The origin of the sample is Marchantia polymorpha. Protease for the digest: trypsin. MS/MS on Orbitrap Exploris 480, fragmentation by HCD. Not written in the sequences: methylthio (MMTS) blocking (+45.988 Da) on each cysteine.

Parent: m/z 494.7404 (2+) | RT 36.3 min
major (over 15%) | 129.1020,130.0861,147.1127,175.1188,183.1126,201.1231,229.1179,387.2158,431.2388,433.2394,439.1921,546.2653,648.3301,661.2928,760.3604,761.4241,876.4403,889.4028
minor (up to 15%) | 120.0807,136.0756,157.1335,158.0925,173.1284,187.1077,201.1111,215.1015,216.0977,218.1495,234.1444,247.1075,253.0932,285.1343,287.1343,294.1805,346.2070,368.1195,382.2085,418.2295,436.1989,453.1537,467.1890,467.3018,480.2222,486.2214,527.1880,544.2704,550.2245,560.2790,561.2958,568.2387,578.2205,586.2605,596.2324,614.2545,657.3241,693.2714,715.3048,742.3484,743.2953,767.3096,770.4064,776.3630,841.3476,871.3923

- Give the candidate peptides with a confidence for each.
  VEVDDHFK
How sure: 0.99

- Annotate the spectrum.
  147.1127 is y1, 294.1805 is y2, 431.2388 is y3, 546.2653 is y4, 661.2928 is y5, 760.3604 is y6, 889.4028 is y7, 229.1179 is b2, 129.1020 is y1-H2O, 130.0861 is y1-NH3, 742.3484 is y6-H2O, 871.3923 is y7-H2O, 436.1989 is y7-H2O++, 201.1231 is a2, 486.2214 is parent-NH3++, 187.1077 is internal VD-CO, 215.1015 is internal VD, 253.0932 is internal DH, 285.1343 is internal HF, 368.1195 is internal DDH, 467.1890 is internal VDDH, 120.0807 is F immonium
Further peaks fit a co-eluting peptide: LDLSQSQAK, charge 2, m/z 495.27; its peaks: 218.1495 is y2, 346.2070 is y3, 433.2394 is y4, 561.2958 is y5, 648.3301 is y6, 876.4403 is y8